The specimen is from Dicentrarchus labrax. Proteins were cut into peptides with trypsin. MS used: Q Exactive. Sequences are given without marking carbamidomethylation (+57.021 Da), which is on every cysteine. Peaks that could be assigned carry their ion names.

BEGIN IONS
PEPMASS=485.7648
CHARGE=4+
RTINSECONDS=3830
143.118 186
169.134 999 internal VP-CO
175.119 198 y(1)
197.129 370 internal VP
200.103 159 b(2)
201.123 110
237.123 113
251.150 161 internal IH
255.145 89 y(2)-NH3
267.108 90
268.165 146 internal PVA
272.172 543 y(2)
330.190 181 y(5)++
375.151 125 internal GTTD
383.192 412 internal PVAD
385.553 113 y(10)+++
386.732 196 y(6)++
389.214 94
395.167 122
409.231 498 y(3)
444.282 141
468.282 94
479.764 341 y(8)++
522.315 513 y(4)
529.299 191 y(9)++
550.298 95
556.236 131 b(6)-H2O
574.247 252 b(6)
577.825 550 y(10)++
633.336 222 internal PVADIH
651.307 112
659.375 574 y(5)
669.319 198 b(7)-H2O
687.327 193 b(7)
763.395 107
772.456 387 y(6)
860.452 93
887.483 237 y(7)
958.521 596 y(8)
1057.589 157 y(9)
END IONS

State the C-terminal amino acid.
R (arginine).

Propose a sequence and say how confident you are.
AQGTTDIVPVADIHIHPR (almost certain)

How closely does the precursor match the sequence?
The error is +1.3 ppm, given a calculated m/z of 485.7642.

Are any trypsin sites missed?
No missed sites.

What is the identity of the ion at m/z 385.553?
What appears at m/z 385.553 is y(10)+++, namely the last 10 residues (PVADIHIHPR), charge 3+.

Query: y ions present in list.
y1, y2, y3, y4, y5, y6, y7, y8, y9 and y10.